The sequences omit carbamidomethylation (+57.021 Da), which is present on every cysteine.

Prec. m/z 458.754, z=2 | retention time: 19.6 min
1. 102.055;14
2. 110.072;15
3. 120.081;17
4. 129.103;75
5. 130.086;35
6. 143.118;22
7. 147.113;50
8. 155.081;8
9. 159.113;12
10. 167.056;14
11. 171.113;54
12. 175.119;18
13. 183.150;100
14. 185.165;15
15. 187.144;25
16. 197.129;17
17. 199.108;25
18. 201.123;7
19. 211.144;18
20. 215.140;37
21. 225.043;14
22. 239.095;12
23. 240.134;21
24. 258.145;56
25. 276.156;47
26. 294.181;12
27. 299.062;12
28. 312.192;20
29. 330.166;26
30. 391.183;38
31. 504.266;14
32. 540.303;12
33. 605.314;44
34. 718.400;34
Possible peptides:
1. TPITLDEK, 0.95
PTMs: none; Elemental formula: C40H69N9O15; Calculated mass: 915.4913 Da; Measured neutral mass: 915.493 Da; Residues whose order the peaks leave open: T1-P2
Peak assignments: 147.113 [y1] | 276.156 [y2] | 391.183 [y3] | 504.266 [y4] | 605.314 [y5] | 718.400 [y6] | 199.108 [b2] | 312.192 [b3] | 129.103 [y1-H2O] | 130.086 [y1-NH3] | 258.145 [y2-H2O] | 294.181 [b3-H2O] | 171.113 [a2] | 183.150 [int(PI-CO)] | 187.144 [int(IT-CO)] | 197.129 [int(IT-H2O)] | 211.144 [int(PI)] | 215.140 [int(IT)] | 330.166 [int(TLD)] | 540.303 [int(PITLD)] | 102.055 [immonium E]

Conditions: Protease: trypsin. Measurements were performed with Q Exactive as the instrument.